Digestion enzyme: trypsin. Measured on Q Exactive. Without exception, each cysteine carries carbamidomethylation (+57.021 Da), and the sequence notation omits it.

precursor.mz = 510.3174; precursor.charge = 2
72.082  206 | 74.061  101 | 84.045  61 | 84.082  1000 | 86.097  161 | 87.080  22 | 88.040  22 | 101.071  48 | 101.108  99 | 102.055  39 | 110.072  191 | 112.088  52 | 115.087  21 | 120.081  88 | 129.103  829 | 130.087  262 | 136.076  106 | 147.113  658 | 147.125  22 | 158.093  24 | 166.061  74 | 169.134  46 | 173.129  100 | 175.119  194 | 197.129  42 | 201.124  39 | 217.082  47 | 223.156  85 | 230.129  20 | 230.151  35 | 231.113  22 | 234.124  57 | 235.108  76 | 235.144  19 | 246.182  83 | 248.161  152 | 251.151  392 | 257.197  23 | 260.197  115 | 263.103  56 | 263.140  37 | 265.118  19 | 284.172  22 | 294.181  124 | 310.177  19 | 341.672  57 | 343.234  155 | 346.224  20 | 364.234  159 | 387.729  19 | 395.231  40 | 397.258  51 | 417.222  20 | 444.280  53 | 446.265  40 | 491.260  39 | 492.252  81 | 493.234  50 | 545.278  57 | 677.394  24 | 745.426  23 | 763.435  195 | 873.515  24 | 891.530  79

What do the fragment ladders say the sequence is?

In neutral form, the 2+ precursor at m/z 510.3174 has a mass of 1018.620 Da.

For the y series, read from the C-terminus and start from water plus a proton (19.018):
y1 147.113: +128.095 = K
y2 246.182: +99.069 = V
y3 343.234: +97.052 = P
y4 444.280: +101.046 = T
y 763.435: +319.155 = possibly R + Y
y 891.530: +128.095 = K
From the final y ion to the full peptide (MH+): 128.10 = K

Stepping through the b ions from the N-terminus, beginning from a proton (1.007):
b2 257.197: +256.190 = maybe K + K
b 677.394: +420.197 = a stretch of undetermined residues
b 873.515: +196.121 = possibly P + V
End of the b ladder to MH+ - H2O: 128.10 = K

So far the sequence reads KK[319.155]TPVK, with masses in place of the unread parts.

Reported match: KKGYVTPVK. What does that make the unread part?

Gap 319.155 -> GYV (319.153)
Calculated mass 1018.618 Da; observed 1018.620 Da.

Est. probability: 99%
Assignments: {"147.113": "y1", "246.182": "y2", "343.234": "y3", "444.280": "y4", "763.435": "y7", "891.530": "y8", "446.265": "y8++", "257.197": "b2", "677.394": "b6", "387.729": "b7++", "873.515": "b8", "129.103": "y1-H2O", "130.087": "y1-NH3", "745.426": "y7-H2O", "101.108": "a1", "72.082": "imm. V", "74.061": "imm. T", "84.082": "imm. K-NH3", "136.076": "imm. Y"}